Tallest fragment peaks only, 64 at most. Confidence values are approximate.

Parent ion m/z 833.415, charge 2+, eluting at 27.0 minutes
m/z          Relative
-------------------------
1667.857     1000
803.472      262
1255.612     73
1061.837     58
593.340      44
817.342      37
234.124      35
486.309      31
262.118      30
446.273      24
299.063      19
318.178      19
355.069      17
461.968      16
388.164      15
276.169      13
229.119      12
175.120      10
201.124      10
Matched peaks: y3 at 318.178, y4 at 446.273, y5 at 593.340, y7 at 803.472, b2 at 262.118, b4-H2O at 388.164, a2 at 234.124, int. PIFK at 486.309
Call: NFGSVNEDPIFKGNK
How sure: 0.90
Formula: C74H112N20O24; Matched intensity: 27%; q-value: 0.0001; Taxon: Chlamydomonas reinhardtii; Observed mass: 1664.815 Da; Order not shown by the fragments: N1-F2, G3-D8, P9-I10, G13-K15

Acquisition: This one is from Chlamydomonas reinhardtii. Experimental condition: material: cells, membrane-enriched pellet; treatment: control (UV-B blocked); time: 16 h; medium: High Salt Medium. The peptides result from digestion with trypsin. Acquisition was done on Q Exactive HF.